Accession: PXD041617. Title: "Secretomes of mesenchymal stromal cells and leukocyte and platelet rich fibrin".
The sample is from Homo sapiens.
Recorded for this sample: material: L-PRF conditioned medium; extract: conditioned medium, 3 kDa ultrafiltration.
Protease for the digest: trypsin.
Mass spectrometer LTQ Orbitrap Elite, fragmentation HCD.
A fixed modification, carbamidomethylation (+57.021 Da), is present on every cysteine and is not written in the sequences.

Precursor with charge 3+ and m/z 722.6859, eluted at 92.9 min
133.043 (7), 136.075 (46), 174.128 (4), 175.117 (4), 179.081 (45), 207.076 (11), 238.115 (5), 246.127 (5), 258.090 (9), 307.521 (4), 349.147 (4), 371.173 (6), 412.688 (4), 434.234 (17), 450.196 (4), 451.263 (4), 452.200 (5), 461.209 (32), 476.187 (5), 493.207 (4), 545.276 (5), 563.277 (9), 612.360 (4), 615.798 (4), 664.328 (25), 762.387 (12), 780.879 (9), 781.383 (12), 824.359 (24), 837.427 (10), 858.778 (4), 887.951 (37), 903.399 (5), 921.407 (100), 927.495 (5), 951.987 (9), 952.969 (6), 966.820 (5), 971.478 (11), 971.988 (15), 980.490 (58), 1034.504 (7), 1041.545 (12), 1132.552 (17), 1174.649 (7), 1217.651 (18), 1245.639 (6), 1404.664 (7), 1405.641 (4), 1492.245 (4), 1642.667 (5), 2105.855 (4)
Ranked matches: {"(carb)-YGQTIRPICLPCTEGTTR": "probable"}
Calculated monoisotopic mass: 2165.0358 Da
Mass error: +0.1 ppm
Intensity explained: 86%
Cleavages seen: 13 of 17
Protein match: Complement factor B (CFB, P00751)
Taxon: Homo sapiens
Observed mass: 2165.036 Da
Order taken from the database: P7-C9, G15-T17
Fragment ions: 175.117 -> y1, 434.234 -> y4, 563.277 -> y5, 664.328 -> y6, 824.359 -> y7, 412.688 -> y7^2, 921.407 -> y8, 461.209 -> y8^2, 1034.504 -> y9, 1404.664 -> y12, 780.879 -> y13^2, 837.427 -> y14^2, 887.951 -> y15^2, 951.987 -> y16^2, 980.490 -> y17^2, 207.076 -> b1, 493.207 -> b4, 762.387 -> b6, 1132.552 -> b9, 1245.639 -> b10, 545.276 -> y5-18, 903.399 -> y8-18, 452.200 -> y8-18^2, 971.478 -> y17-18^2, 971.988 -> y17-17^2, 476.187 -> b4-17, 179.081 -> a1, 1217.651 -> a10, 258.090 -> internal PC, 371.173 -> internal PIC, 133.043 -> Imm-C(cam), 136.075 -> Imm-Y, 781.383 -> y13^2 iso1